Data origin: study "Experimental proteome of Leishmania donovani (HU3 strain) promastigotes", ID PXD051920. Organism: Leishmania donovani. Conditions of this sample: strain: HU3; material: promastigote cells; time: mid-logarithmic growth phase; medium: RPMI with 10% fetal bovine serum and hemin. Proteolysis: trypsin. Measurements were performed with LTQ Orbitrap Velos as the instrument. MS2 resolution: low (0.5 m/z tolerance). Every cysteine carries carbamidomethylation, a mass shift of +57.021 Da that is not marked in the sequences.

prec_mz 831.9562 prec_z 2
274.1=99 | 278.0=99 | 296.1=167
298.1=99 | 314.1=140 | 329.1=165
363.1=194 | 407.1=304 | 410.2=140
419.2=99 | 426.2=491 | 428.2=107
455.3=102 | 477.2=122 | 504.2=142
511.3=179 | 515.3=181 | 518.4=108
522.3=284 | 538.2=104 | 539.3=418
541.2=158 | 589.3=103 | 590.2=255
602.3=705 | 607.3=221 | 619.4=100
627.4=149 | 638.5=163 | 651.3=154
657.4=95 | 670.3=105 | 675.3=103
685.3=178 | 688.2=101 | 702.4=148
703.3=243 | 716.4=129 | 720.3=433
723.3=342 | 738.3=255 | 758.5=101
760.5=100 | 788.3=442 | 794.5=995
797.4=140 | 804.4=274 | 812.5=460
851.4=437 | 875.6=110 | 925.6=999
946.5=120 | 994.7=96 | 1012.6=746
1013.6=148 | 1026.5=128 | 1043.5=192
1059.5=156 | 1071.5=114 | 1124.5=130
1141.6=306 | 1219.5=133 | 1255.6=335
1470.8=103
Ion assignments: y2 +VR (274.1) | y4 +QL (515.3) | y5 +S (602.3) | y7 +PI (812.5) | y7++ (407.1) | y8 +I (925.6) | y9 +S (1012.6) | y10 +E (1141.6) | y11 +N (1255.6) | b4 (522.3) | b5 +E (651.3) | b6 +S (738.3) | b7 +I (851.4) | b4-H2O (504.2) | b6-H2O (720.3) | b9-H2O (1043.5) | b13-H2O (1470.8) | y9 iso1 (1013.6)
Assignment: LMYNESIPISQLVR [99%]
Chemical formula: C74H123N19O22S; Precursor mass error: +10.1 ppm; Share of listed intensity explained: 43%; Bond coverage: 8 of 13; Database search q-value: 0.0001; Order taken from the database: L1-Y3, P8-I9, Q11-L12, V13-R14